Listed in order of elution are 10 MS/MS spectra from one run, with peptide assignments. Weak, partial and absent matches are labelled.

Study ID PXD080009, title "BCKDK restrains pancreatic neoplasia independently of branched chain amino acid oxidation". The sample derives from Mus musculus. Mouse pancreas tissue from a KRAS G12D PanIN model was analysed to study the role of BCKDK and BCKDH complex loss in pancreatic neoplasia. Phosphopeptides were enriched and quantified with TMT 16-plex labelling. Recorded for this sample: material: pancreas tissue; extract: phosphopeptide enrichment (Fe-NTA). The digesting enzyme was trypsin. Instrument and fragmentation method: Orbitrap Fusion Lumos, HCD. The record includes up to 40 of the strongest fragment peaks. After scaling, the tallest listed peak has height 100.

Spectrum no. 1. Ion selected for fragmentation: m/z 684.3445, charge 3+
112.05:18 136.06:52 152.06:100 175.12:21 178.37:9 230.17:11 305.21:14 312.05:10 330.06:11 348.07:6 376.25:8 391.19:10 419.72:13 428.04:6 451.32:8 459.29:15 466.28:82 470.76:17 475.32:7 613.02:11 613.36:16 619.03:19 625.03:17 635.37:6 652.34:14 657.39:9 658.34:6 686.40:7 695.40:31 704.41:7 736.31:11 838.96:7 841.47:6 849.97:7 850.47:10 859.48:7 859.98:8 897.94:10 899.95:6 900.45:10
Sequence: (tmtpro)-AVQEK(tmtpro)SS(ph)S(ph)PPPR
Confidence: 40%
Not ruled out: (tmtpro)-AVQEK(tmtpro)S(ph)SS(ph)PPPR (prob. 40%); (tmtpro)-AVQEK(tmtpro)S(ph)S(ph)SPPPR (prob. 5%)
Peak labels, taking the likeliest candidate: 175.12 y1, 305.21 whole tag, 376.25 b1, 466.28 y4, 475.32 b2

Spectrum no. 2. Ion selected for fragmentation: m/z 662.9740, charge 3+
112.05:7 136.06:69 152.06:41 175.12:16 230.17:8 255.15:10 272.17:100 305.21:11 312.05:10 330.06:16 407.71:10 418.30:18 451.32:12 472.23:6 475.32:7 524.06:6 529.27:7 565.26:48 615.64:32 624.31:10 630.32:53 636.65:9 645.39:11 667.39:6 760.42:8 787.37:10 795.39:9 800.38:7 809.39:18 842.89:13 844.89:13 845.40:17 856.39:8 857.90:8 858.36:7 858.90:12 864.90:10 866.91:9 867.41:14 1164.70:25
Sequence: (tmtpro)-LGTS(ph)DGEEERQEPR
Confidence: 65%
Not ruled out: (tmtpro)-LGT(ph)SDGEEERQEPR (prob. 35%)
Peak labels, taking the likeliest candidate: 175.12 y1, 255.15 y2-17, 272.17 y2, 305.21 whole tag, 407.71 y6^2, 418.30 b1, 472.23 y7^2, 475.32 b2, 529.27 y4, 565.26 y9^2, 630.32 parent-98^3, 645.39 b4-98, 760.42 b5-98, 809.39 b12-98^2

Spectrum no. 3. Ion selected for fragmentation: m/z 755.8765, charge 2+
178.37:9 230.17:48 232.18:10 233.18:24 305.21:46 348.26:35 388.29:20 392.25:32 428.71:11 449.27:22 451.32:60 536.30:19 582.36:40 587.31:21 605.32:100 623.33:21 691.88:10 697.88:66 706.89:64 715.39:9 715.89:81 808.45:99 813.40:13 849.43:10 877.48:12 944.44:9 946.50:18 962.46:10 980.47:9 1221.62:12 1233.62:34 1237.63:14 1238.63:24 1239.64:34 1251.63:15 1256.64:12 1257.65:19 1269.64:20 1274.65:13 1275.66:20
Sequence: (tmtpro)-SGSS(ph)PEMK(tmtpro)
Confidence: 99%
Peak labels: 305.21 whole tag, 392.25 b1, 449.27 b2, 451.32 y1, 536.30 b3, 582.36 y2, 605.32 b4-98, 706.89 parent-98^2, 808.45 y4, 877.48 y5-98, 962.46 b7-98

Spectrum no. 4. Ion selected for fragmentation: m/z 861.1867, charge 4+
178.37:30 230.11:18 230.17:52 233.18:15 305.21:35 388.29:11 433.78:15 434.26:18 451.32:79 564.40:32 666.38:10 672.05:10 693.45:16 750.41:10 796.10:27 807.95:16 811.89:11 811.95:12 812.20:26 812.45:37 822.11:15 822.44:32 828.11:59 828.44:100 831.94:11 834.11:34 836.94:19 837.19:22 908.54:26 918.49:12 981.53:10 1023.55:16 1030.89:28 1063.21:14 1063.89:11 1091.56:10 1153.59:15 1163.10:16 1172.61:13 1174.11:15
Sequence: (tmtpro)-EK(tmtpro)PNS(ph)GGTK(tmtpro)S(ph)DSASDSQEIK(tmtpro)
Confidence: 15%
Not ruled out: (tmtpro)-EK(tmtpro)PNS(ph)GGTK(tmtpro)SDS(ph)ASDSQEIK(tmtpro) (prob. 15%); (tmtpro)-EK(tmtpro)PNSGGTK(tmtpro)S(ph)DS(ph)ASDSQEIK(tmtpro) (prob. 10%); (tmtpro)-EK(tmtpro)PNS(ph)GGTK(tmtpro)SDSAS(ph)DSQEIK(tmtpro) (prob. 10%)
Peak labels, taking the likeliest candidate: 305.21 whole tag, 433.78 b2^2, 434.26 b1, 451.32 y1, 564.40 y2, 693.45 y3, 908.54 y5, 1023.55 y6

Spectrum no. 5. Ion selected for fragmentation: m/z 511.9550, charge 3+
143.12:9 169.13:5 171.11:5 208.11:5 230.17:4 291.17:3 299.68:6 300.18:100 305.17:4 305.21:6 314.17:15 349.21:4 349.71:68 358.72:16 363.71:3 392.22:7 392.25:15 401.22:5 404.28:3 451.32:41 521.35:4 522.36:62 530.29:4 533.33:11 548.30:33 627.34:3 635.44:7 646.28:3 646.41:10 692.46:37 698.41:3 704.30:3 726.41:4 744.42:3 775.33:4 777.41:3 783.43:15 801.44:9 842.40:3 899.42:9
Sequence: (tmtpro)-SSS(ph)PVGLAK(tmtpro)
Confidence: 75%
Not ruled out: (tmtpro)-SS(ph)SPVGLAK(tmtpro) (prob. 25%)
Peak labels, taking the likeliest candidate: 305.21 whole tag, 392.25 b1, 451.32 y1, 522.36 y2, 548.30 b3-98, 635.44 y3, 646.28 b3, 692.46 y4, 744.42 b5-98, 801.44 b6-98, 842.40 b5, 899.42 b6

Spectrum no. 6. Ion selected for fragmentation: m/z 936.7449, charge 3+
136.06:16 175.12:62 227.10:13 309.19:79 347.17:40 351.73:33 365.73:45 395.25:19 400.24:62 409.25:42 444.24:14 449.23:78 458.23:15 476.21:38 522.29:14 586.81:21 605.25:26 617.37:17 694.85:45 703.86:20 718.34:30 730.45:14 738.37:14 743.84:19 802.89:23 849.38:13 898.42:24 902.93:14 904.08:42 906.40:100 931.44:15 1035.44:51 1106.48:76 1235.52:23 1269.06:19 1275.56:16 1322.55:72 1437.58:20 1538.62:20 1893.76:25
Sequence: (tmtpro)-RSS(ph)LSPEETDSEAEGMLEEGDR
Confidence: 70%
Not ruled out: (tmtpro)-RS(ph)SLSPEETDSEAEGMLEEGDR (prob. 30%)
Peak labels, taking the likeliest candidate: 175.12 y1, 227.10 internal PE, 309.19 b3-98^2, 347.17 y3, 365.73 b4-98^2, 409.25 b5-98^2, 449.23 b5-18^2, 458.23 b5^2, 476.21 y4, 522.29 b7-98^2, 586.81 b8-98^2, 605.25 y5, 617.37 b3-98, 694.85 b10-98^2, 718.34 y6, 730.45 b4-98, 738.37 b11-98^2, 743.84 b10^2, 802.89 b12-98^2, 849.38 y7, 902.93 b14-98^2, 904.08 parent-98^3, 906.40 y8, 931.44 b15-98^2, 1035.44 y9, 1106.48 y10, 1235.52 y11, 1322.55 y12, 1437.58 y13, 1538.62 y14, 1893.76 y17

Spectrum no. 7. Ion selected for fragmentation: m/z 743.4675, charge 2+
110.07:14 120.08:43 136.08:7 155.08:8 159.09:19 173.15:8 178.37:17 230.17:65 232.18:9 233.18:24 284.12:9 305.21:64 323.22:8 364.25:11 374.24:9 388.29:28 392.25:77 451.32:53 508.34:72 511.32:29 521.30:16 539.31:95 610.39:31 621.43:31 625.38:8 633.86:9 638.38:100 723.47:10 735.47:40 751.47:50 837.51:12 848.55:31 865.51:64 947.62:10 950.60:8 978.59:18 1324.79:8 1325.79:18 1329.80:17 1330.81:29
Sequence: (tmtpro)-SFVLNLGK(tmtpro)
Confidence: 99%
Peak labels: 120.08 imm. F, 305.21 whole tag, 364.25 a1, 392.25 b1, 451.32 y1, 508.34 y2, 511.32 a2, 521.30 b2-18, 539.31 b2, 610.39 a3, 621.43 y3, 638.38 b3, 723.47 a4, 735.47 y4, 751.47 b4, 837.51 a5, 848.55 y5, 865.51 b5, 947.62 y6, 950.60 a6, 978.59 b6

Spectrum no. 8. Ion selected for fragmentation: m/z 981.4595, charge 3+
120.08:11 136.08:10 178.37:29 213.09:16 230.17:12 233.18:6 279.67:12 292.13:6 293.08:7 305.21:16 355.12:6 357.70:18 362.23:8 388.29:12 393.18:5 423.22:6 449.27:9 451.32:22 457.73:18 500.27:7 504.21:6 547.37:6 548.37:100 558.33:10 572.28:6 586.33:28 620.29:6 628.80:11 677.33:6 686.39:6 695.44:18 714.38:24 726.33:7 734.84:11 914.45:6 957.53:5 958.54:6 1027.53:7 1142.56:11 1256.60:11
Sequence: (tmtpro)-GSHQMS(ph)LDNPDYQQDFFPK(tmtpro)
Confidence: 99%
Peak labels: 120.08 imm. F, 136.08 imm. Y, 213.09 internal PD, 292.13 internal YQ, 305.21 whole tag, 357.70 b4^2, 362.23 b1, 423.22 b5^2, 449.27 b2, 451.32 y1, 457.73 b6-98^2, 504.21 internal PDYQ, 548.37 y2, 558.33 a3, 586.33 b3, 628.80 b9-98^2, 677.33 b10-98^2, 686.39 a4, 695.44 y3, 714.38 b4, 734.84 b11-98^2, 914.45 b6-98, 957.53 y5, 958.54 y5+i, 1027.53 b7-98, 1142.56 b8-98, 1256.60 b9-98

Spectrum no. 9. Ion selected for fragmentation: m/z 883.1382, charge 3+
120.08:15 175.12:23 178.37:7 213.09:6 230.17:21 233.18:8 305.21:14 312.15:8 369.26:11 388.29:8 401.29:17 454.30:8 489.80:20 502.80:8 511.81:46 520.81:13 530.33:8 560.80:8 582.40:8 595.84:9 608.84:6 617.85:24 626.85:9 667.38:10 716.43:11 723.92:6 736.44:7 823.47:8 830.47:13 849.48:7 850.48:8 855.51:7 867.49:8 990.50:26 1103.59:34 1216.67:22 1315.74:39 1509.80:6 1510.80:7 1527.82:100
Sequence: (tmtpro)-K(tmtpro)TS(ph)DPDVILC(cam)NSVELIR
Confidence: 70%
Not ruled out: (tmtpro)-K(tmtpro)T(ph)SDPDVILC(cam)NSVELIR (prob. 25%)
Peak labels, taking the likeliest candidate: 175.12 y1, 213.09 internal DP, 305.21 whole tag, 312.15 internal PDV, 369.26 b1^2, 401.29 y3, 454.30 b3-98^2, 511.81 b4-98^2, 530.33 y4, 560.80 b4^2, 608.84 y10^2, 617.85 b6-98^2, 667.38 b7-98^2, 716.43 y6, 723.92 b8-98^2, 830.47 y7, 850.48 parent-98^3, 990.50 y8, 1103.59 y9, 1216.67 y10, 1315.74 y11, 1509.80 y13-18, 1510.80 y13-17, 1527.82 y13

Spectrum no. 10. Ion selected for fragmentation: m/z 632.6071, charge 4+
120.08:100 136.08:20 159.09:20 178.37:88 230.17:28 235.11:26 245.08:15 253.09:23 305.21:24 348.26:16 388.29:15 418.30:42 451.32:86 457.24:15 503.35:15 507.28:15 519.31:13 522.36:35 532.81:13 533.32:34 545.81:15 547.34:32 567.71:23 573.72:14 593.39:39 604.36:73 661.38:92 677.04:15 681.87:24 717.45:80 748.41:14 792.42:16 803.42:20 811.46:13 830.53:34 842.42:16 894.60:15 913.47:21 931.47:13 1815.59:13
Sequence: (tmtpro)-ALDLLMESNAIIQSMAAK(tmtpro)
Confidence: 90%
Peak labels: 305.21 whole tag, 348.26 a1, 451.32 y1, 522.36 y2, 593.39 y3, 604.36 b3, 717.45 b4, 811.46 y5, 830.53 b5